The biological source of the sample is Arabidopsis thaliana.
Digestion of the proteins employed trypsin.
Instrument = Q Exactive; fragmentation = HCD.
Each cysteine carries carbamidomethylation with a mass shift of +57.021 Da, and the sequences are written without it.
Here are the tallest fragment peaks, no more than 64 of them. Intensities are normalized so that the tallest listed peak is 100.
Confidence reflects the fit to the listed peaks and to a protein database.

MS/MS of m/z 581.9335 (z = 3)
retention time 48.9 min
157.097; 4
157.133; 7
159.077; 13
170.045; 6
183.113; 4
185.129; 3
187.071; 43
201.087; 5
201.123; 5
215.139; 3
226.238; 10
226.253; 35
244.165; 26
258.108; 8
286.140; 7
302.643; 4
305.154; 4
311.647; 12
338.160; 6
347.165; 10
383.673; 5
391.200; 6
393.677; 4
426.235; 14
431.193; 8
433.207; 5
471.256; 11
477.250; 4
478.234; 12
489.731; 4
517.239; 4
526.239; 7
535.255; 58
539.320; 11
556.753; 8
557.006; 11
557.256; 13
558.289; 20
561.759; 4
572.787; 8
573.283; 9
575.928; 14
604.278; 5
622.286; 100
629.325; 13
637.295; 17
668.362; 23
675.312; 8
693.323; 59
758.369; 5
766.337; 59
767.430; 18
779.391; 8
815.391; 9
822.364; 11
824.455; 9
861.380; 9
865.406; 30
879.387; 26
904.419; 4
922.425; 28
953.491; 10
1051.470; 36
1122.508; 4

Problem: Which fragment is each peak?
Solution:
157.097,internal VG
159.077,internal AS
187.071,internal GE
201.087,internal EA
244.165,y2
258.108,internal GEA
286.140,internal EVG
302.643,y6-H2O^2
311.647,y6^2
338.160,y7-H2O^2
347.165,y7^2
383.673,b6^2
391.200,y3
426.235,b4-H3PO4
431.193,y9-H2O^2
433.207,b7^2
471.256,y5-CH4SO
477.250,b9-H3PO4^2
478.234,y4
489.731,y10^2
517.239,y5-H2O
526.239,b9^2
535.255,y5
539.320,b5-H3PO4
558.289,y6-CH4SO
561.759,b10^2
575.928,p-H2O^3
604.278,y6-H2O
622.286,y6
629.325,y7-CH4SO
637.295,b5
668.362,b6-H3PO4
675.312,y7-H2O
693.323,y7
758.369,y8-CH4SO
766.337,b6
767.430,b7-H3PO4
815.391,y9-CH4SO
822.364,y8
824.455,b8-H3PO4
861.380,y9-H2O
865.406,b7
879.387,y9
904.419,b8-H2O
922.425,b8
953.491,b9-H3PO4
1051.470,b9
1122.508,b10

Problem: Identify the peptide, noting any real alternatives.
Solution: KDS[+79.9663]IIEVGEASGSM[+15.9949]PK - near certain

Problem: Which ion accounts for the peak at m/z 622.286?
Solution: m/z 622.286 is due to y6, that is, the last 6 residues (SGSMPK), charge 1+.

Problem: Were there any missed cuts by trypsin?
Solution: The number of missed sites is 1: after K1.

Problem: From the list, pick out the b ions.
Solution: b5, b6, b7, b8, b9 and b10.

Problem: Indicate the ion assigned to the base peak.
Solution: The signal at m/z 622.286 corresponds to y6, namely the last 6 residues (SGSMPK), charge 1+.